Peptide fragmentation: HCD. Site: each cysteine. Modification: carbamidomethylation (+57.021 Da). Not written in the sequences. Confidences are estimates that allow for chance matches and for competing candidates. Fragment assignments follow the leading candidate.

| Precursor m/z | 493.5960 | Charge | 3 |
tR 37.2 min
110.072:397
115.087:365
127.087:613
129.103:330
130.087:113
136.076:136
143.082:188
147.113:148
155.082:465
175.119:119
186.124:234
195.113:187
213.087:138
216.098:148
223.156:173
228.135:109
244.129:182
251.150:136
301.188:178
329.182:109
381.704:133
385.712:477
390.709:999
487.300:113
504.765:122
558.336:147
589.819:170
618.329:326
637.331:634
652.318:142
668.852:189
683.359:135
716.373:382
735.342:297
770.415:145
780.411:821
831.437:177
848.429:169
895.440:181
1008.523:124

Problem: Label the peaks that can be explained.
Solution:
- imm. H, 110.072
- a2, 115.087
- y1-H2O, 129.103
- y1-NH3, 130.087
- b2, 143.082
- y1, 147.113
- int. DP, 213.087
- int. TGG, 216.098
- int. GGI, 228.135
- b3, 244.129
- int. TGGI, 329.182
- y6-H2O++, 381.704
- y6++, 390.709
- y8++, 504.765
- y10++, 589.819
- y11++, 618.329
- y12++, 668.852
- y5, 683.359
- y6, 780.411
- y7, 895.440
- y8, 1008.523

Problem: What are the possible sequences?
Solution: AATGGIIDPHRNEK, very strong

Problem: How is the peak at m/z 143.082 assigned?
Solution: m/z 143.082 is labelled b2, which refers to the first 2 residues (AA), charge 1+.

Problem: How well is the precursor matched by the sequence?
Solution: The error is +1.6 ppm relative to the theoretical m/z of 493.5952.